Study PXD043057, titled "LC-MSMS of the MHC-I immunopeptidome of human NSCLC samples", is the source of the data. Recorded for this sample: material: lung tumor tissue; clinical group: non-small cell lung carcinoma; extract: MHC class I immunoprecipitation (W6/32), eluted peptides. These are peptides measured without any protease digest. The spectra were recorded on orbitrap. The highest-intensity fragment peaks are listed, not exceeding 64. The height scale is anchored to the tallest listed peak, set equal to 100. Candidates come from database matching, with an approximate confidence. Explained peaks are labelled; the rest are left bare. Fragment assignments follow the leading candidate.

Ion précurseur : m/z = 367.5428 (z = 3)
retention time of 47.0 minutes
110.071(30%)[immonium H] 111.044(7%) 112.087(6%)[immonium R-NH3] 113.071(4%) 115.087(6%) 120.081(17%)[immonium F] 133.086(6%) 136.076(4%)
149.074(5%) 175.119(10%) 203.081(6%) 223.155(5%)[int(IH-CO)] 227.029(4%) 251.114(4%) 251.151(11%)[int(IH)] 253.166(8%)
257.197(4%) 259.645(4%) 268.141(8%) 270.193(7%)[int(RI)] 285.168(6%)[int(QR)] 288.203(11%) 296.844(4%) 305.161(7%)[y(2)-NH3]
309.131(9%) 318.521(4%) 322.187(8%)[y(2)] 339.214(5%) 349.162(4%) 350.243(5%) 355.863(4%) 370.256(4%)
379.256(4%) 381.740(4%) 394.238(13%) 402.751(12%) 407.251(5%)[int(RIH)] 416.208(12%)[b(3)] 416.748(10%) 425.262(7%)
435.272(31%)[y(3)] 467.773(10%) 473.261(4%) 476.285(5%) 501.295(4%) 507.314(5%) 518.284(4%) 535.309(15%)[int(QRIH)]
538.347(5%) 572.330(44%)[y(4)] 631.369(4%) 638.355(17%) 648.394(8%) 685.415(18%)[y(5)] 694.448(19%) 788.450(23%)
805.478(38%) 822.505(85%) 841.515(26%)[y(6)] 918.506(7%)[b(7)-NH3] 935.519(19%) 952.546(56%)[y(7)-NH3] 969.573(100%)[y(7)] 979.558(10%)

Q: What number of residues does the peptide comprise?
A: A total of 8 residues.

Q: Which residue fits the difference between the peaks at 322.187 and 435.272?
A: The peaks are 113.085 apart, matching leucine or isoleucine (L/I) with residue mass 113.084.

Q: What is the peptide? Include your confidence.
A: MQRIHLRF 0.99

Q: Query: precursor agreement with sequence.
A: Taking 367.5430 as the calculated m/z, the error equals -0.7 ppm.

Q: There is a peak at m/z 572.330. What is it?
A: The peak at m/z 572.330 is the ion y(4), which here means the last 4 residues (HLRF), charge 1+.

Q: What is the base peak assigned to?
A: The peak at m/z 969.573 belongs to y(7), i.e. the last 7 residues (QRIHLRF), charge 1+.

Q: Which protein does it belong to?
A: Dedicator of cytokinesis protein 2 (DOCK2, Q92608), residues 502 to 509.